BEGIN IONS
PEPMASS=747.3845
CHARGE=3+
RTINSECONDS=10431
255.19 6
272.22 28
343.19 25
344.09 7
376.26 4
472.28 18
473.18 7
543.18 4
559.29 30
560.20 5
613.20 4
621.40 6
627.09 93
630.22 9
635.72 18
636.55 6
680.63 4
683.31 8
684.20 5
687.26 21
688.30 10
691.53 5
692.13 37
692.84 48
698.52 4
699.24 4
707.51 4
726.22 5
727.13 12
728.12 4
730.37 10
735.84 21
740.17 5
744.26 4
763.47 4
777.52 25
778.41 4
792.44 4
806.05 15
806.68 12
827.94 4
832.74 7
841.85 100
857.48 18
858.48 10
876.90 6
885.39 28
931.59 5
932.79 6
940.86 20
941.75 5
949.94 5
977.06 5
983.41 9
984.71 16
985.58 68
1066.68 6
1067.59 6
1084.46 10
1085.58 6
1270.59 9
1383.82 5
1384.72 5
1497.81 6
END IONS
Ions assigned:
ion	m/z
y(2)	272.22
y(3)	343.19
y(4)	472.28
y(5)	559.29
y(6)	630.22
y(7)	687.26
y(8)	744.26
y(9)	857.48
b(6)	983.41
b(7)	1084.46
b(8)	1270.59
b(8)(2+)	635.72
b(9)	1383.82
b(9)(2+)	692.84
b(11)(2+)	777.52
b(12)(2+)	806.05
b(13)(2+)	841.85
b(14)(2+)	885.39
y(2)-NH3	255.19
y(6)-NH3	613.20
b(9)-H2O(2+)	683.31
y(4) 13C	473.18
y(5) 13C	560.20
y(7) 13C	688.30
y(9) 13C	858.48
b(7) 13C	1085.58
b(9) 13C	1384.72
Best candidate: [TMT6plex]-FWADYATWLLGGASEAPR (99%)
PTMs: a TMT 6/10/11-plex tag on the N-terminus; Elemental formula: C103[13C]4H151N24[15N]O28; Calculated monoisotopic mass: 2239.1265 Da; Precursor error: +2.3 ppm; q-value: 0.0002; From protein: Actin-binding protein F (PAPYR_115, A0ABQ8UXR4); Taxon: Paratrimastix pyriformis; Order taken from the database: F1-A6, P17-R18

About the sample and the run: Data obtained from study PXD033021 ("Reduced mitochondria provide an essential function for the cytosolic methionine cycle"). Sample: Paratrimastix pyriformis. Sample conditions: material: cells; tmt channels: differential centrifugation subcellular fractions (LOPIT). Digested with trypsin. The fragmentation method was CID, and the measurements were made on Orbitrap Fusion. Expect fragment mass errors of up to 0.5 m/z.